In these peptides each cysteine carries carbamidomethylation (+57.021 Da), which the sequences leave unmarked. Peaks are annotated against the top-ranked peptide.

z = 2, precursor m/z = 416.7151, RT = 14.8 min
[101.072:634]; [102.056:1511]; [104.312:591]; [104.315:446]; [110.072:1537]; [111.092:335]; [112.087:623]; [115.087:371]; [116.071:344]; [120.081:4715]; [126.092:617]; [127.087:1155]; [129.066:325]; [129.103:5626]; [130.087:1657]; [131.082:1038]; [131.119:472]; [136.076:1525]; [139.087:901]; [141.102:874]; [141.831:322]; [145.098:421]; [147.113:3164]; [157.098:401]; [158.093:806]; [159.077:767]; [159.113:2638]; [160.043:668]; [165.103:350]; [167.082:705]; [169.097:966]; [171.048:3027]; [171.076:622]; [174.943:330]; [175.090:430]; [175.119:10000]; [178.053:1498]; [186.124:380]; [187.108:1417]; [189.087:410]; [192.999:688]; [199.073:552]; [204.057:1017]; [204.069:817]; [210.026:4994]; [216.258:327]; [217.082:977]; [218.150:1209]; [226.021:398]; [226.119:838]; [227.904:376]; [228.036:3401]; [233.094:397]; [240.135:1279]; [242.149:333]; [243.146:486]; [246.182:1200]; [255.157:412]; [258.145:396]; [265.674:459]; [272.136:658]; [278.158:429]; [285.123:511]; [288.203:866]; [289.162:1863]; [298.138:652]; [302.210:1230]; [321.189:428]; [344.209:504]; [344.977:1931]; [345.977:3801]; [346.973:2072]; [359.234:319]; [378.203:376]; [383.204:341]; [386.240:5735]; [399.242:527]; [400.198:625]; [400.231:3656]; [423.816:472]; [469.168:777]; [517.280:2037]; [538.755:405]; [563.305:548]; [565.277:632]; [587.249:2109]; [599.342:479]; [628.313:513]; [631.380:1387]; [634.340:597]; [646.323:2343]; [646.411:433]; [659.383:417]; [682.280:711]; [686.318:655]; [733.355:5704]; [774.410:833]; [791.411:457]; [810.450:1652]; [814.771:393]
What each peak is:
y4	386.240
y7	733.355
y1-H2O	129.103
y1	147.113
a2	159.113
y6	646.323
y5	517.280
y1-NH3	130.087
imm E	102.056
b2	187.108
internal-PAA	240.135
y2	218.150
b2-H2O	169.097
b7	686.318
b3-H2O	298.138
y6-H2O	628.313
Peptide: VSEMPAAK, 99%
Chemical formula: C35H61N9O12S
Calculated mass: 831.4160 Da
Precursor error: -0.5 ppm
Share of listed intensity explained: 30%
Cleavages seen: 6 of 7
Source protein: General transcription factor IIF subunit 1 (GTF2F1, P35269)
Residues: 414-421
Species: Homo sapiens
Neutral mass: 831.416 Da

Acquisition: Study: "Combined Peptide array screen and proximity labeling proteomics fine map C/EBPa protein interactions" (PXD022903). Organism(s): Homo sapiens. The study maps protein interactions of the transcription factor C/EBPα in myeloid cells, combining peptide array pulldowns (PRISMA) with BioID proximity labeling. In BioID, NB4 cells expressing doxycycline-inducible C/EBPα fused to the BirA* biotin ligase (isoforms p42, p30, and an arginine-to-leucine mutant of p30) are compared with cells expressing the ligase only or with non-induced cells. Digestion of the proteins employed trypsin. Fragmentation was done with HCD.